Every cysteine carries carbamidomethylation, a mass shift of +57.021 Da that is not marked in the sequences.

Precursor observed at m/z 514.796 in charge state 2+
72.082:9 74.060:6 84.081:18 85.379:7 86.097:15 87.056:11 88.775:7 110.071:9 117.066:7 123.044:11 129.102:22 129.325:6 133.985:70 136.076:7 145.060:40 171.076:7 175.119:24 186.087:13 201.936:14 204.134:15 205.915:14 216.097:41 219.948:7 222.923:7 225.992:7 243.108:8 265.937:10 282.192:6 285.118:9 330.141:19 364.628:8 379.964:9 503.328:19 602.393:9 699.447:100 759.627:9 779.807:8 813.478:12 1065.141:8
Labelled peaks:
72.08  imm. V
84.08  imm. K-NH3
86.10  imm. L/I
87.06  imm. N
117.07  a2
145.06  b2
175.12  y1
186.09  internal AN
216.10  b3
243.11  internal GAN
330.14  b4
503.33  y4
602.39  y5
699.45  y6
813.48  y7
Best hit: SGANPVSLKR
Confidence in the match: high
Molecular formula: C43H77N15O14
Calculated monoisotopic mass: 1027.5774 Da
Neutral mass: 1027.577 Da
Termini: one end was not made by the enzyme
Residues whose order the peaks leave open: S1-G2, S7-K9

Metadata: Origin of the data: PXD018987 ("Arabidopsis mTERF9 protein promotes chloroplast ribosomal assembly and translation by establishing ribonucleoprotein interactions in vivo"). Source species: Arabidopsis thaliana. Cleaved with trypsin. Instrument: Q Exactive.